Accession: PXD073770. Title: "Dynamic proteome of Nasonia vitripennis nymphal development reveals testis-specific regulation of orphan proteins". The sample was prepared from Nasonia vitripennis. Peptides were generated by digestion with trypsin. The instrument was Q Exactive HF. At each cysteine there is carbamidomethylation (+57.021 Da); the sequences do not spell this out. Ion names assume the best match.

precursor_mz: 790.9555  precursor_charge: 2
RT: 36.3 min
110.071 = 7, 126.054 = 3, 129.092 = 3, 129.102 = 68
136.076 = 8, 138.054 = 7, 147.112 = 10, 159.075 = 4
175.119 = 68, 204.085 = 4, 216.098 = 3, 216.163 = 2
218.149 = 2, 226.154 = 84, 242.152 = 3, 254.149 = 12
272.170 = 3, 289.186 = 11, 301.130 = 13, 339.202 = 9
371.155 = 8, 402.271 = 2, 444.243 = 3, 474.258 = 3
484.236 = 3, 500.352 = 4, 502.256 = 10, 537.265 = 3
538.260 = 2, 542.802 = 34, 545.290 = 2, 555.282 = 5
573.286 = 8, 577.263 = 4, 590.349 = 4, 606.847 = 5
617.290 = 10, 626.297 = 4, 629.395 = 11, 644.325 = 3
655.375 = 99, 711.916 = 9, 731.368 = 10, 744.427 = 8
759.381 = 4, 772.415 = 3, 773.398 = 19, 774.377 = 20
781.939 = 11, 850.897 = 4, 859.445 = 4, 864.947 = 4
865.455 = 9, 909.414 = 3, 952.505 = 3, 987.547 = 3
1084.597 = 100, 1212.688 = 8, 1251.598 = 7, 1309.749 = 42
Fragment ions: y1 +R 175.12, y4 +VLI 500.35, y5 +E 629.40, y6 +D 744.43, y7 +D 859.45, y8 +K 987.55, y9 +P 1084.60, y9++ 542.80, y10 +K 1212.69, y10++ 606.85, y11 +P 1309.75, y11++ 655.38, y12++ +I 711.92, b2 +AS 159.08, b9 952.51, b3-H2O 254.15, p-H2O++ 781.94, internal-PK 226.15
Hits: {"ASIPKPKDDEVLIR": "99%"}
Modified residues: none; Elemental formula: C70H121N19O22; Theoretical neutral mass: 1579.8934 Da; Mass error: +2.0 ppm; Matched intensity: 62%; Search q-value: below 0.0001; Taxon: Nasonia vitripennis